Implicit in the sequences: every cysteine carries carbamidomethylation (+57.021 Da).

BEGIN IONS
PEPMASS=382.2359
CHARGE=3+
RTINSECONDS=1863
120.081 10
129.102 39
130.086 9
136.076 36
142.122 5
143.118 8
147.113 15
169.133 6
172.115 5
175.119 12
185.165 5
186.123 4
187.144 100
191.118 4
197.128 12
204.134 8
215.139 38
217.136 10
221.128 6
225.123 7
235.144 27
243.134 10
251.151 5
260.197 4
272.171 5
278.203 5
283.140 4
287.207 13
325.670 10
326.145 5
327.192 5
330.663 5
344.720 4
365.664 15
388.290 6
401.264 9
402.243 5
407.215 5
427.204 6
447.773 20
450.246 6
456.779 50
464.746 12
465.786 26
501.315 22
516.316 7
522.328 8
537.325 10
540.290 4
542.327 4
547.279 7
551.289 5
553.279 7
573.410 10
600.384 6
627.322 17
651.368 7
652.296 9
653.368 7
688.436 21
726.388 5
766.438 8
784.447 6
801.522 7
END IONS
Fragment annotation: 147.113 -> y1 +K, 260.197 -> y2 +I, 388.290 -> y3 +K, 573.410 -> y5 +GK, 287.207 -> y5²⁺, 688.436 -> y6 +D, 344.720 -> y6²⁺, 801.522 -> y7 +L, 401.264 -> y7²⁺, 465.786 -> y8²⁺ +E, 522.328 -> y9²⁺ +I, 215.139 -> b2 +TI, 129.102 -> y1-H2O, 130.086 -> y1-NH3, 456.779 -> y8-H2O²⁺, 197.128 -> b2-H2O, 187.144 -> a2, 186.123 -> int. GK, 225.123 -> int. IE-H2O, 243.134 -> int. IE
Suggested sequence: TIELDGKKIK [0.99]
Modifications: none | Molecular formula: C51H93N13O16 | Monoisotopic mass: 1143.6863 Da | Share of listed intensity explained: 50% | Source protein: Ras-related protein Rab-8B (RAB8B, Q92930) | Residues: 49-58 | Organism: Homo sapiens

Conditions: The sample was sourced from Homo sapiens. Protein cleavage by trypsin. Fragmentation | HCD.